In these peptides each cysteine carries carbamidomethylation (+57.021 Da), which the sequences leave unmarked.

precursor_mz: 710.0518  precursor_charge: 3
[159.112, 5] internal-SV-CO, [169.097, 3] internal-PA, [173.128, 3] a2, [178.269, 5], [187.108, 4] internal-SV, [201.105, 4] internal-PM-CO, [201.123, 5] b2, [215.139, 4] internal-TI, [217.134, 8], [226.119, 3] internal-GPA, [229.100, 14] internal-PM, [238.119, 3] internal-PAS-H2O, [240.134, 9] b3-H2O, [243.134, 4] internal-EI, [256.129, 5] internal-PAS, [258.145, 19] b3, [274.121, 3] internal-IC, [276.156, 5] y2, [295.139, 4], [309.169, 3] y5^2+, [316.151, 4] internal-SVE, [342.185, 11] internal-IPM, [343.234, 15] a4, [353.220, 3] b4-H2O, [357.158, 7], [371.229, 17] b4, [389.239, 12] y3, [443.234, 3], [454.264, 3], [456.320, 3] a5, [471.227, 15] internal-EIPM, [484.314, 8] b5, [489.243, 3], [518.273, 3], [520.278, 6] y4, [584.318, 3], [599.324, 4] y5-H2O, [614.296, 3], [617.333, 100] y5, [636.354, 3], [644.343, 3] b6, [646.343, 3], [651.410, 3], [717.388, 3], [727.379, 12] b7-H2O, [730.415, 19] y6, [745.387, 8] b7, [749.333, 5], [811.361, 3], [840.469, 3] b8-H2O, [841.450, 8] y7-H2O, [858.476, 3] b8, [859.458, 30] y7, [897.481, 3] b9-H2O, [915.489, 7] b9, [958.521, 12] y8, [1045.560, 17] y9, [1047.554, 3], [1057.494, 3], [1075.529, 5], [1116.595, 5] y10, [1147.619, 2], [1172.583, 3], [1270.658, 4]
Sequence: LSGIICTIGPASVEIPMIEK (almost certain)
Mods: only the fixed ones
Molecular formula: C94H162N22O29S2
Theoretical neutral mass: 2127.1319 Da
Share of listed intensity explained: 84%
Bonds covered: 17 of 19

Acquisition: Recorded for this sample: organism: Cuerna striata; material: spermatostyles (pooled from several males); extract: SDS-PAGE gel slice, in-gel tryptic digest; fraction: gel slice 3. Digested with trypsin. Data acquired on Orbitrap Fusion Lumos.